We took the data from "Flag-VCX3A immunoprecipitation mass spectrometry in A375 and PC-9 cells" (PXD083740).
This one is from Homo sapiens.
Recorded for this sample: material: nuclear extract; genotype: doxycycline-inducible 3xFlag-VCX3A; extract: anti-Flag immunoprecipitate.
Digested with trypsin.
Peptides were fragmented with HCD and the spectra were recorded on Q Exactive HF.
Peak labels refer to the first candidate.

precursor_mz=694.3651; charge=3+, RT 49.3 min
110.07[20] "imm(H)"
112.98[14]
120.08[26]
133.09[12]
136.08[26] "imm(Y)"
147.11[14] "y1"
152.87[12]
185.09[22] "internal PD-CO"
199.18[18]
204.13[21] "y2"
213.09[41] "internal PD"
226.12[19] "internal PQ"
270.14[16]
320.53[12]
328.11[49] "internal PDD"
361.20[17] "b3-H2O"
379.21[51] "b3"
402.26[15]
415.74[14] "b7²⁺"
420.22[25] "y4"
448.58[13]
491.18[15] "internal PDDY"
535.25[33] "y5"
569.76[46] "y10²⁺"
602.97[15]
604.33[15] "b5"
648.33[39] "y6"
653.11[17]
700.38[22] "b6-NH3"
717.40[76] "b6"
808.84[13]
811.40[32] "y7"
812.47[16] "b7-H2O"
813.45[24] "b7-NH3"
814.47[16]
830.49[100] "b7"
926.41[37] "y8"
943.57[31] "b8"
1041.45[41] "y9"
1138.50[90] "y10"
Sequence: QLHPQLLLPDDYLDCLGK
How sure: 99%
Formula: C94H149N23O28S
Matched intensity: 82%
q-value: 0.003
Protein match: Glypican-1 (GPC1, P35052)
Position in protein: 177-194
Residues whose order the peaks leave open: Q1-H3, P4-Q5, C15-L16